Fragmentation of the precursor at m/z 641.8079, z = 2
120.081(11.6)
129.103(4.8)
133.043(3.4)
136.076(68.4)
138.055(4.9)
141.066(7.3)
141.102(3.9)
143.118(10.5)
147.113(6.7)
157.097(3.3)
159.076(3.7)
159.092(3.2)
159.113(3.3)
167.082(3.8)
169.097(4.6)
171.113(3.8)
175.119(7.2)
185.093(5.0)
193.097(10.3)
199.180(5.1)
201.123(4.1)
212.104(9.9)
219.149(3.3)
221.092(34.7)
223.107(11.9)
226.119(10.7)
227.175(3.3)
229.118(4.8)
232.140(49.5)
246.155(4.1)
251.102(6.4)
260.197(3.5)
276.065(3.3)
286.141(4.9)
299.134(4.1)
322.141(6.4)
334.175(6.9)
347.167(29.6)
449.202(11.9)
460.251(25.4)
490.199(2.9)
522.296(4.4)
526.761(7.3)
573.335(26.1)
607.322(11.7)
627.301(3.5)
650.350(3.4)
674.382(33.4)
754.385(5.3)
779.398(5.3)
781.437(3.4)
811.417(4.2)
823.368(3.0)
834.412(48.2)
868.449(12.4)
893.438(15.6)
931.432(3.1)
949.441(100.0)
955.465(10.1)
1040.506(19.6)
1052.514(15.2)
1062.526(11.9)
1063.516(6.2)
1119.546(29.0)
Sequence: YGIDC(cam)TLIDGR (confident)
Calculated mass: 1281.6023 Da; Share of listed intensity explained: 68%; Bond coverage: 10 of 10; Order not shown by the fragments: none
Fragment annotation:
y8 949.441
Imm-Y 136.076
y2 232.140
y7 834.412
b2 221.092
y6 674.382
y3 347.167
y10 1119.546
y5 573.335
y4 460.251
b4 449.202
y9 1062.526
int GI-CO 143.118
a2 193.097
y1 175.119
b3 334.175
int LI-CO 199.180
int GID 286.141
int ID 229.118
int ID-CO 201.123
int GI 171.113
Imm-C(cam) 133.043
int DC(cam) 276.065
int LI 227.175
y8-H2O 931.432
b7 823.368
int IDC(cam)T 490.199

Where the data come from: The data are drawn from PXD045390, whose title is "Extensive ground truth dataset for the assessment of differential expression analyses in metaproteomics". Proteolysis: trypsin. Setup: Orbitrap Exploris 480, HCD.